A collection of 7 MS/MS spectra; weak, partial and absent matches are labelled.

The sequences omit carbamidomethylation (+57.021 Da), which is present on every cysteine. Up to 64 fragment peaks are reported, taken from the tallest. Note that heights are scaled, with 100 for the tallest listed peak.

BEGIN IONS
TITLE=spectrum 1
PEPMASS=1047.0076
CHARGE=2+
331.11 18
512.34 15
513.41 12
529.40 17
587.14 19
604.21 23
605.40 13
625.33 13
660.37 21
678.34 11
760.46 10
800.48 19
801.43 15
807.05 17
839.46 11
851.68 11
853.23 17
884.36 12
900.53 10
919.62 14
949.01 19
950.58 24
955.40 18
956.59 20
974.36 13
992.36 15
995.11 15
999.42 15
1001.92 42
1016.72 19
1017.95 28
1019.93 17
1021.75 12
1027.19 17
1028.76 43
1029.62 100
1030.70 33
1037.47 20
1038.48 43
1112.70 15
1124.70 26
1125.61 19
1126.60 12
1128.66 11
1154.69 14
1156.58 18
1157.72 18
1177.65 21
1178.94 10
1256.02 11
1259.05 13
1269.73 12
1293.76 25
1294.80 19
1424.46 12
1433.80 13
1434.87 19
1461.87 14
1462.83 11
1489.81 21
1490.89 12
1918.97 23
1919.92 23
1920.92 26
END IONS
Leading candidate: unidentified

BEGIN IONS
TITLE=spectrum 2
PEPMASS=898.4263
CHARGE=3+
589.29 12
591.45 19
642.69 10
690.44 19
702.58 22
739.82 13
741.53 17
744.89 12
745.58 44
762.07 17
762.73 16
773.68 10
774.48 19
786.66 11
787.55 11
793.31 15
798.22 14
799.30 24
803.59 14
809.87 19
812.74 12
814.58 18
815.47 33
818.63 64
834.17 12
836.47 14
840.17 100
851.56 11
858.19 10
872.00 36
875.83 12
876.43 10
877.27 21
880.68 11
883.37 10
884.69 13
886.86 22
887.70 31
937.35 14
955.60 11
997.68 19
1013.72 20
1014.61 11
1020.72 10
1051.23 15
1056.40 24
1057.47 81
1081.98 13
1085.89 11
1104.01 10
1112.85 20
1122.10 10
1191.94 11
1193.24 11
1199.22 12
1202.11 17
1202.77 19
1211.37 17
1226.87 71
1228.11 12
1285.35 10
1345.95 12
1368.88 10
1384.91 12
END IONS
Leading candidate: no confident match

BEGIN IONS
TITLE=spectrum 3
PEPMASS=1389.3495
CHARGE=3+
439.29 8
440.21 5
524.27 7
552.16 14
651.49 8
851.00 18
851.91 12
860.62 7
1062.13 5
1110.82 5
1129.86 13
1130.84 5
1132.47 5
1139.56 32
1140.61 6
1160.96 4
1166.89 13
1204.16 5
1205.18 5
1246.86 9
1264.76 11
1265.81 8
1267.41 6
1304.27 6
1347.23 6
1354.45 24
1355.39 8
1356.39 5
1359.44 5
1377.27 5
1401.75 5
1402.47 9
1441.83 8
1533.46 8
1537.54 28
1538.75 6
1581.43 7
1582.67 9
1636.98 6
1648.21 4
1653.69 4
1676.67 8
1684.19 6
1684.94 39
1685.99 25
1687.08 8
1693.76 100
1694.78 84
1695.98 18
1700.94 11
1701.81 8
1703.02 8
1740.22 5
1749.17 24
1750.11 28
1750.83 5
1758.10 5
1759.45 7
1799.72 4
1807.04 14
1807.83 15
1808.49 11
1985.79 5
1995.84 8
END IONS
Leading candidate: no confident match

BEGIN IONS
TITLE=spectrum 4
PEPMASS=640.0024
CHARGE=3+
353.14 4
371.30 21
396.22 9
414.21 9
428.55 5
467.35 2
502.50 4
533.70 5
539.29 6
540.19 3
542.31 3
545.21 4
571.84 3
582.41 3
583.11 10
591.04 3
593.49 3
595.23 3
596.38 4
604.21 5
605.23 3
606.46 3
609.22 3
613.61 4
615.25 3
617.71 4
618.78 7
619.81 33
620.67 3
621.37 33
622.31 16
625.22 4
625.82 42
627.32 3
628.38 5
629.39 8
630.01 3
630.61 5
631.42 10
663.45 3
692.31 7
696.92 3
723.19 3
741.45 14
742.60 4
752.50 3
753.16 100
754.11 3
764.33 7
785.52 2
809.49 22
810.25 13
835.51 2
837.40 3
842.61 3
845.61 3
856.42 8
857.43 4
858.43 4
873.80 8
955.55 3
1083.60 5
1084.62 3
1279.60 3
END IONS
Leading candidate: (ac)-EKLPQPVQVDPVTHCK picked at isotope +1 (0.95)
Fragment ions: 371.30 = y6²⁺, 396.22 = b3-NH3, 542.31 = y9²⁺, 545.21 = y4, 583.11 = y10-H2O²⁺ or y15³⁺, 621.37 = b5-NH3, 622.31 = b5-NH3+i, 631.42 = y11-H2O²⁺, 741.45 = y6, 742.60 = y6+i, 753.16 = y13²⁺, 809.49 = y14²⁺, 856.42 = y7, 857.43 = y7+i, 873.80 = y15²⁺, 955.55 = y8, 1083.60 = y9, 1084.62 = y9+i, 1279.60 = y11

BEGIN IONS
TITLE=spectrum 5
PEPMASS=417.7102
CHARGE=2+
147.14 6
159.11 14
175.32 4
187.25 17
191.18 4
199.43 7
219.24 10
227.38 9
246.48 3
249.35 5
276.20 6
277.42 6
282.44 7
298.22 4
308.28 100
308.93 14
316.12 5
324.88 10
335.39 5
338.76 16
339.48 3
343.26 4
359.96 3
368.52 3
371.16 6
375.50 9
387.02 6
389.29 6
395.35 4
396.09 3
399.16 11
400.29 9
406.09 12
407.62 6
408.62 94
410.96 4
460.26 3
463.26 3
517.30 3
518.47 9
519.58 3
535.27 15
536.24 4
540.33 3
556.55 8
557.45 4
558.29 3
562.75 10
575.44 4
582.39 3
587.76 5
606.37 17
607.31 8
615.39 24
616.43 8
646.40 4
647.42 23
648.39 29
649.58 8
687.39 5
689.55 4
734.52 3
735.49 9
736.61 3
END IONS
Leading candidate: VSLCNNK (0.95)
Fragment ions: 147.14 = y1, 159.11 = a2, 187.25 = b2, 324.88 = y5²⁺, 408.62 = precursor-H2O²⁺, 460.26 = b4, 535.27 = y4, 536.24 = y4+i, 648.39 = y5, 649.58 = y5+i, 735.49 = y6, 736.61 = y6+i

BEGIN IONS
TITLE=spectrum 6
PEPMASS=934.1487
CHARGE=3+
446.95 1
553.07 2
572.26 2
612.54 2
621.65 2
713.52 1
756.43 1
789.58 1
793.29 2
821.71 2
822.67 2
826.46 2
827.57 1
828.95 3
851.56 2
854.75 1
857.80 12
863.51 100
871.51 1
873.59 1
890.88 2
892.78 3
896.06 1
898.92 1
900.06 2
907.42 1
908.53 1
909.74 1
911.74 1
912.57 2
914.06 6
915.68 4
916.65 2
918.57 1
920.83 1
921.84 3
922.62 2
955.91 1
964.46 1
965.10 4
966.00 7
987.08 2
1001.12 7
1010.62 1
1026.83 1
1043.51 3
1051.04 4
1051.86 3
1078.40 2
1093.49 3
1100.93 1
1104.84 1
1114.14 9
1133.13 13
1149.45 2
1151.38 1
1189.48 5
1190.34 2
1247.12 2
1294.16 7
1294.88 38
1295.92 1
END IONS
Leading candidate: no reliable match

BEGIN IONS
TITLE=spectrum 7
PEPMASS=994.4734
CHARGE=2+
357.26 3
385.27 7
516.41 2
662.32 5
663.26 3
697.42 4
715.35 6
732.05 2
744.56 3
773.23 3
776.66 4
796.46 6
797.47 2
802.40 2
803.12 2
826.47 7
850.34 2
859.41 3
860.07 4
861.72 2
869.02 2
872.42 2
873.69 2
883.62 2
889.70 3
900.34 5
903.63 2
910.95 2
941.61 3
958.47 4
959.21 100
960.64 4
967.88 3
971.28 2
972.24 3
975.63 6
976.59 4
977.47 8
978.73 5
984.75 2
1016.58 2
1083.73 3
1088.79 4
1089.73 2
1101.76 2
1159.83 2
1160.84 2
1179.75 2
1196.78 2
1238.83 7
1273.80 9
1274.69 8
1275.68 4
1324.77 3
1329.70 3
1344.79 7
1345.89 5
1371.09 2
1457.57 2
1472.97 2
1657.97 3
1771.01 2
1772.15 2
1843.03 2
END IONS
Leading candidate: (-nh3)-QCIMQANAEYHQSILAK (0.99)
Fragment ions: 357.26 = a3, 385.27 = b3, 516.41 = b4, 697.42 = b6-H2O, 715.35 = b6, 796.46 = y7, 797.47 = y7+i, 802.40 = y14²⁺, 900.34 = b8, 941.61 = y8-H2O, 959.21 = y8, 1088.79 = y9, 1089.73 = y9+i, 1159.83 = y10, 1160.84 = y10+i, 1273.80 = y11, 1274.69 = y11+i, 1329.70 = b11, 1344.79 = y12, 1345.89 = y12+i, 1457.57 = b12, 1657.97 = b14, 1771.01 = b15, 1772.15 = b15+i

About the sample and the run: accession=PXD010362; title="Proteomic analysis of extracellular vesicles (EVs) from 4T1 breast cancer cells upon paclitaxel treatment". Taxon: Mus musculus. The measurements were made on LTQ Orbitrap Elite. Expect fragment mass errors of up to 0.5 m/z.